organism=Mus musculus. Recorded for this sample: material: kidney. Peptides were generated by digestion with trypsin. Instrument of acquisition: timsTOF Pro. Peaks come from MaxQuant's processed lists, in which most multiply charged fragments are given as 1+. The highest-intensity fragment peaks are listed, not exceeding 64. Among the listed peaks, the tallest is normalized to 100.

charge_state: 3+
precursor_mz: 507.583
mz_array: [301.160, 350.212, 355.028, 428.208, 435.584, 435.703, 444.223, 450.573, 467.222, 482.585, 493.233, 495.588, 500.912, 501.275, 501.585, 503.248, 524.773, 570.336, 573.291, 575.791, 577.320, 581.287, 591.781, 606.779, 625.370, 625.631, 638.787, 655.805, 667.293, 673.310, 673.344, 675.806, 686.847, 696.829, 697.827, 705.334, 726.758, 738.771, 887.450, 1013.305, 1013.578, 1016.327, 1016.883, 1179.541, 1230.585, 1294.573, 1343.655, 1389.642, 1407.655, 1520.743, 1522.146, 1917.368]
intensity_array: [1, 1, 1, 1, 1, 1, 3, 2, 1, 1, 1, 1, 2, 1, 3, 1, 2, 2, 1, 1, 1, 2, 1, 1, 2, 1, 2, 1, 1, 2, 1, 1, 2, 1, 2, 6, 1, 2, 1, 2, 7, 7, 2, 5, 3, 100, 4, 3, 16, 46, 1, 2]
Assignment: LIDYEK[+86.0368]M[+15.9949]VDHR - likely
Precursor neutral mass: 1519.727 Da
Marked peaks: 435.703 [y6-NH3 2+], 444.223 [y6 2+], 501.585 [p-H2O 3+], 638.787 [y9-H2O 2+], 673.310 [y5], 887.450 [y6], 1179.541 [y8], 1294.573 [y9], 1343.655 [y10-CH4SO], 1389.642 [y10-H2O], 1407.655 [y10], 1520.743 [p]